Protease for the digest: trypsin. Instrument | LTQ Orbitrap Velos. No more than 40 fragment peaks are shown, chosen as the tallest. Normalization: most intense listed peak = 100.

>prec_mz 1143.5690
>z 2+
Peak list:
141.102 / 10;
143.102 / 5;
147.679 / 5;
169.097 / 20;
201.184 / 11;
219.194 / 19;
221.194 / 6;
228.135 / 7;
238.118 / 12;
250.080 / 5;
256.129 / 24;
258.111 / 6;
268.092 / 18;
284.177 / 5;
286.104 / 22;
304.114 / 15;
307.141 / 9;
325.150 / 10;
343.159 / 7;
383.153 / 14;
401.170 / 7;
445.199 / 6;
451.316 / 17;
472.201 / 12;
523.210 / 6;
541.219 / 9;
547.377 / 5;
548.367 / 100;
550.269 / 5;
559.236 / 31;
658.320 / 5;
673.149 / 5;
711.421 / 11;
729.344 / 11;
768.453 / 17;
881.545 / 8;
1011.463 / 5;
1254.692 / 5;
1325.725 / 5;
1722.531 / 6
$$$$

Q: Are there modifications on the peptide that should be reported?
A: Yes. What should be reported: acetylation on the N-terminus and an iTRAQ 8-plex tag on K20.

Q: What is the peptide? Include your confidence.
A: [Acetyl]-SSSPASSTDVASTNALGYPK[iTRAQ8plex] - firm, 99%

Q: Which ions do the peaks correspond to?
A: 141.102 = int(PA-CO); 169.097 = int(PA); 238.118 = int(SPA-H2O); 256.129 = int(SPA); 286.104 = b3-H2O+; 304.114 = b3+; 343.159 = int(SSPA); 383.153 = b4-H2O+; 401.170 = b4+; 451.316 = y1+; 472.201 = b5+; 541.219 = b6-H2O+; 548.367 = y2+; 559.236 = b6+; 711.421 = y3+; 768.453 = y4+; 881.545 = y5+; 1254.692 = y9+; 1325.725 = y10+

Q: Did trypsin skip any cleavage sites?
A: No, none.